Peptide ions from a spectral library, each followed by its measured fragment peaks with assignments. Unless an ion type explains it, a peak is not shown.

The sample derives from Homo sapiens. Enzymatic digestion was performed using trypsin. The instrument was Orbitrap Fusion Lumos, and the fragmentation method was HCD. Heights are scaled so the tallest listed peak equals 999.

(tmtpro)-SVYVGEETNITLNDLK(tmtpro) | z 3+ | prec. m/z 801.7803
136.0755 66 immonium Y
159.0761 68 int. GE-CO
187.0708 159 int. GE
187.1435 161 int. IT-CO
215.1384 76 int. IT
216.0971 79 int. TN
228.1338 51 int. NI
259.0919 57 int. EE
305.2137 77 whole tag
311.1704 74 int. TNI-H2O
316.1132 107 int. GEE
329.1811 75 int. TNI
343.1608 60 int. LND
392.2456 123 b1
444.2079 64 int. TLND
451.3195 804 y1
491.3143 329 b2
564.4036 504 y2
626.3828 61 a3
654.3777 787 b3
679.4301 319 y3
725.4511 54 a4
753.4459 999 b4
776.4468 104 y4-NH3
793.4728 541 y4
810.4672 407 b5
906.5566 279 y5
939.5092 542 b6
990.5800 88 y6-NH3
1007.6042 452 y6
1068.5518 281 b7
1169.5994 169 b8
1283.6429 157 b9
1284.6461 182 b9 M+1
Match confidence: confident, 99%